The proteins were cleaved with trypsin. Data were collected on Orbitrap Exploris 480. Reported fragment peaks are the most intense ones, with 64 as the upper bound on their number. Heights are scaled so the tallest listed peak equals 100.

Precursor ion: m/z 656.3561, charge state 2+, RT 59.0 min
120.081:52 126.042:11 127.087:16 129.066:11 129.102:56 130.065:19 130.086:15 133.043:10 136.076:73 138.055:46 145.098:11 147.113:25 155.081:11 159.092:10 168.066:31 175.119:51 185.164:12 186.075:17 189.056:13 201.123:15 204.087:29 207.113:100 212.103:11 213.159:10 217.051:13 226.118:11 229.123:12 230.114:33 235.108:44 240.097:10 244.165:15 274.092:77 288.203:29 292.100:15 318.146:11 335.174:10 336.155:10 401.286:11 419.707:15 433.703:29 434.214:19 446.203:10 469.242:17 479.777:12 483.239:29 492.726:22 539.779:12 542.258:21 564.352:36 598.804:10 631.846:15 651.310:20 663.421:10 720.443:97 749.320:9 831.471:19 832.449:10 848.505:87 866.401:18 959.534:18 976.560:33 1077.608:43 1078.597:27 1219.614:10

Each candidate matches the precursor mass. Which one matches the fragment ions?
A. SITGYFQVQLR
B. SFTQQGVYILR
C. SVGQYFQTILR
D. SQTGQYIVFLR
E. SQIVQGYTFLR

Answer: B
Matching b and y ions: 3 for A, 11 for B, 3 for C, 2 for D and 2 for E.

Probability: 99%
Annotation:
immonium F 120.081
immonium Y 136.076
y1 175.119
a2 207.113
internal TQ-H2O 212.103
internal TQ 230.114
b2 235.108
y2 288.203
b3-H2O 318.146
b3 336.155
y3 401.286
b4-H2O 446.203
y4 564.352
y5 663.421
y6 720.443
y7-NH3 831.471
y7 848.505
y8-NH3 959.534
y8 976.560
y9 1077.608